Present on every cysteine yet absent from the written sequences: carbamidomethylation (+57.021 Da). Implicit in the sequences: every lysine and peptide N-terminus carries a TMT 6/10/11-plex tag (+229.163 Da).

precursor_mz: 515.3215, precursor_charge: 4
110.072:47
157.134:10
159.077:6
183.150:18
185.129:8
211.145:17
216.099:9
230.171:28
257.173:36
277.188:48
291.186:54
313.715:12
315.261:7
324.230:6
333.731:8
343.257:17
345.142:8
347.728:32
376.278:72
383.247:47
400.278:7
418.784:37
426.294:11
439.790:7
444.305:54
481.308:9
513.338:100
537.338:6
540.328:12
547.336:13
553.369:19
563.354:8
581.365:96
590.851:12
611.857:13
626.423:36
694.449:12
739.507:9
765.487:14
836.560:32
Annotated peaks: 376.278 is y1 +K, 513.338 is y2 +H, 257.173 is y2^2+, 626.423 is y3 +L, 313.715 is y3^2+, 739.507 is y4 +L, 836.560 is y5 +P, 418.784 is y5^2+, 540.328 is y8^2+ +GGE, 590.851 is y9^2+ +T, 343.257 is b1 +L, 444.305 is b2 +T, 581.365 is b3 +H, 291.186 is b3^2+, 694.449 is b4 +L, 347.728 is b4^2+, 765.487 is b5 +A, 383.247 is b5^2+, 439.790 is b6^2+ +L, 547.336 is b9^2+ +TGG, 611.857 is b10^2+ +E, 426.294 is b2-H2O, 563.354 is b3-H2O, 481.308 is b7-H2O^2+, 315.261 is a1, 553.369 is a3, 157.134 is internal LA-CO, 159.077 is internal TG, 183.150 is internal PL-CO, 185.129 is internal LA, 211.145 is internal PL, 216.099 is internal TGG, 324.230 is internal PLL, 345.142 is internal TGGE, 110.072 is immonium H, 230.171 is intact tag
Proposed peptide: LTHLALTGGEPLLHK (99%)
Modifications: only the fixed ones
Calculated mass: 2057.2403 Da
Mass error: +8.1 ppm
Share of listed intensity explained: 93%
Bonds covered: 13 of 14
From protein: Radical SAM domain protein (Dhaf_2925, B8FYM5)
Location: 138-152
Neutral mass: 2057.257 Da

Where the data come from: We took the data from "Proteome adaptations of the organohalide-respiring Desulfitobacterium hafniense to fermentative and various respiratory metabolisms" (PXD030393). Organism: Desulfitobacterium hafniense DCB-2. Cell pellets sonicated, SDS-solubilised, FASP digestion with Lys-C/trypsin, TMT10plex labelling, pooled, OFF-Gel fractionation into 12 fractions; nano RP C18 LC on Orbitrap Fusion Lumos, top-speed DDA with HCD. Recorded for this sample: strain: DCB-2; material: cells; extract: OFF-Gel peptide fraction; fraction: 10. Proteins were subjected to digestion with trypsin. MS instrument: Orbitrap Fusion Lumos | fragmentation: HCD.